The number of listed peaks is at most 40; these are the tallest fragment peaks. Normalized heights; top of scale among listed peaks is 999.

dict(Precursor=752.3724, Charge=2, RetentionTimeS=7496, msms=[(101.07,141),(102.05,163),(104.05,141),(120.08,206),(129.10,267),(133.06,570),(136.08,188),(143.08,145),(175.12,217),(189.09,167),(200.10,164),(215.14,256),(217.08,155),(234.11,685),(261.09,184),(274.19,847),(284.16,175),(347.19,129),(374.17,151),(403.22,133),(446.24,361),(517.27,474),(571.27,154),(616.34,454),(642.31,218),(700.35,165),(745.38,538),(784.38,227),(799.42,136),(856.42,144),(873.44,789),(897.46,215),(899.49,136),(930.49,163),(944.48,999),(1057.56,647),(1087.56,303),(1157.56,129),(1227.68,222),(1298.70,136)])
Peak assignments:
  133.06 y1 +N
  234.11 y2 +T
  347.19 y3 +L
  143.08 b2 +AA
  642.31 b7
  784.38 b9 +AA
  897.46 b10 +I
  1157.56 b12 +ME
  217.08 y2-NH3
  944.48 y9-NH3
  1057.56 y10-NH3
  374.17 internal-IME
  102.05 immonium E
  104.05 immonium M
Leading candidate: AAN[+0.9840]GDIVAAIMELTN
Confidence: 90%
Modifications: deamidation on N3; Formula: C63H106N16O24S; Theoretical neutral mass: 1502.7287 Da; Bonds covered: 7 of 14; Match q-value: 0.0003; Stretches of unproven order: N3-V7, M11-E12

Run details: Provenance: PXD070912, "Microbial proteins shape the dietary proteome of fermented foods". Recorded for this sample: material: tempeh; extract: SDS lysate, S-Trap tryptic peptides. Protease used: trypsin. The mass spectrometer used was Orbitrap Exploris 480, with HCD as the fragmentation method.